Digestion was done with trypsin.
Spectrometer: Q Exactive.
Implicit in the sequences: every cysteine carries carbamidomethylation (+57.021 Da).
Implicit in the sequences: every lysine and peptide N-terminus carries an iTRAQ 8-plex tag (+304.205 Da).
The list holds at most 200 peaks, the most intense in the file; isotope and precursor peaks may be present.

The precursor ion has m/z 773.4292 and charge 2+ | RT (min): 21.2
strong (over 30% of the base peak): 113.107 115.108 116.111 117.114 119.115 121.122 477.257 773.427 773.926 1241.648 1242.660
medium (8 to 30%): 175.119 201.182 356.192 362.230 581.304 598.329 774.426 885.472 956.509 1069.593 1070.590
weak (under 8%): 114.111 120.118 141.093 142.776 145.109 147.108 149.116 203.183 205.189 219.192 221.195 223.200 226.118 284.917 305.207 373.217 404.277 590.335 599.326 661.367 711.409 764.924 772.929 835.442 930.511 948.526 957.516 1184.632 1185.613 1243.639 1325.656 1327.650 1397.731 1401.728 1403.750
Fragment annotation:
773.427	prec++
773.926	prec++ M+1
121.122	reporter
119.115	reporter
115.108	reporter
477.257	b2+
117.114	reporter
113.107	reporter
116.111	reporter
1069.593	y10+
356.192	y3-NH3+
175.119	y1+
774.426	prec++ M+2
598.329	y5+
956.509	y9+
362.230	b1+
1070.590	y10+ M+1
885.472	y8+
581.304	y5-NH3+
590.335	b3+
948.526	b7+
930.511	b7-H2O+
373.217	y3+
226.118	internal-PQ
120.118	reporter
1184.632	y11+
835.442	b6+
957.516	y9+ M+1
711.409	y6+
114.111	reporter
Potential peptides: {"GDIASSLPQPTR": 0.99}
Elemental formula: C59[13C]7H112N19[15N]O22 | Calculated mass: 1544.8465 Da | Explained intensity: 77% | Observed mass: 1544.844 Da | Order taken from the database: P8-Q9, P10-T11